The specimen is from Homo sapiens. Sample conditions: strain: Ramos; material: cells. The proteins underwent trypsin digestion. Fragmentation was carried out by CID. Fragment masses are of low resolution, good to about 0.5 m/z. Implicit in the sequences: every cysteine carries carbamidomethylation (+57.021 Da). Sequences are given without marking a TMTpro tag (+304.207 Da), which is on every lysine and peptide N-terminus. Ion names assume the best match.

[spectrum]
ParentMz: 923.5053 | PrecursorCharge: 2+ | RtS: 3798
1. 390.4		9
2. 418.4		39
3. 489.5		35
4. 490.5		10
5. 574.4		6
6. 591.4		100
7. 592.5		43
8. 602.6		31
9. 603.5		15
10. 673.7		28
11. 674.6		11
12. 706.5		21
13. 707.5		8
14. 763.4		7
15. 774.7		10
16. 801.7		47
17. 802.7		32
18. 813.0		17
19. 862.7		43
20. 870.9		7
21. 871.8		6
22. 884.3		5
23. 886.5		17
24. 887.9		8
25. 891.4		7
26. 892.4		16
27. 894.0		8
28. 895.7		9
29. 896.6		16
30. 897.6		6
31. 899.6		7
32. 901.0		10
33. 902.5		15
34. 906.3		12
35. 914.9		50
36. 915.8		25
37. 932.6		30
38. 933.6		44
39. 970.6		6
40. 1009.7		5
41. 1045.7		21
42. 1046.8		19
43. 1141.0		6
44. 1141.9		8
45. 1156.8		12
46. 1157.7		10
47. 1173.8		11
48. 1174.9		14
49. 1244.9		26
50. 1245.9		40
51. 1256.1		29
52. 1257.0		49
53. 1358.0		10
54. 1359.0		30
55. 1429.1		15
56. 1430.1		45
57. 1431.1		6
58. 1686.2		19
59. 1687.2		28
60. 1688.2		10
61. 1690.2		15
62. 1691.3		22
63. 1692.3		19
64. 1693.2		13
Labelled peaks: 591.4 (y6); 914.9 (p-H2O²⁺); 801.7 (b5); 592.5 (y6 iso1); 418.4 (b1); 489.5 (b2); 602.6 (b3); 932.6 (y9); 673.7 (b4); 1244.9 (y12); 706.5 (y7); 1045.7 (y10); 603.5 (b3 iso1); 1429.1 (y14); 1156.8 (y11-NH3); 674.6 (b4 iso1); 1173.8 (y11); 490.5 (b2 iso1); 1358.0 (y13); 1157.7 (y11-NH3 iso1); 390.4 (a1); 707.5 (y7 iso1); 574.4 (y6-NH3); 1141.0 (b8)
Proposed peptide: LALAQLPEDGSQGSR
How sure: almost certain, 99%
Mods: only the fixed ones
Formula: C72[13C]7H133N21[15N]2O27
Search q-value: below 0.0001
Protein match: Tubulin epsilon and delta complex protein 1 (TEDC1, Q86SX3)
Position in protein: 94-108
Taxon: Homo sapiens
Residues whose order the peaks leave open: P7-E8, G10-R15